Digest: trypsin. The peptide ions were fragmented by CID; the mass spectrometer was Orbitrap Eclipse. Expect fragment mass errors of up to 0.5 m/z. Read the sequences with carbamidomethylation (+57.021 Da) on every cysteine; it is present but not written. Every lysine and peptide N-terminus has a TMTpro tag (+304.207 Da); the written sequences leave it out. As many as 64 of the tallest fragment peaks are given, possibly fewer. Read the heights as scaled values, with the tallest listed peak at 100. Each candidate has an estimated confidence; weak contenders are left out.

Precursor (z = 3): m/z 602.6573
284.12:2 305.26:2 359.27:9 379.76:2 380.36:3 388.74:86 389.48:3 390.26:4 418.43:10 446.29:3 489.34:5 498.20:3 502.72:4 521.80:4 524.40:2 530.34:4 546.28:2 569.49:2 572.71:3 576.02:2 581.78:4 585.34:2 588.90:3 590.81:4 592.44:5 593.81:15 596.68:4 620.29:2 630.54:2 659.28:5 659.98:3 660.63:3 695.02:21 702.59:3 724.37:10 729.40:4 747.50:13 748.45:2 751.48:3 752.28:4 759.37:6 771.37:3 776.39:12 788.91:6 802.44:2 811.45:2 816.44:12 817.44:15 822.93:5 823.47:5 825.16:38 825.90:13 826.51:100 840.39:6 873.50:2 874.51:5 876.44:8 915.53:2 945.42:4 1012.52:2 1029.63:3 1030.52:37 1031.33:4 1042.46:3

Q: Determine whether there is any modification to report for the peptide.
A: None.

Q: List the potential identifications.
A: LAGGGSPADGGFRPSR
How sure: high

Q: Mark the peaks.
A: 359.27 y3, 388.74 y7++, 390.26 a1, 418.43 b1, 446.29 y8++, 489.34 b2, 530.34 y10++, 659.28 y14++, 695.02 y15++, 724.37 b13++, 747.50 b6, 748.45 b6 iso1, 776.39 y7, 816.44 b15++, 826.51 b7-H2O, 915.53 b8, 1030.52 b9, 1031.33 b9 iso1

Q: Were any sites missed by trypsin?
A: It has none.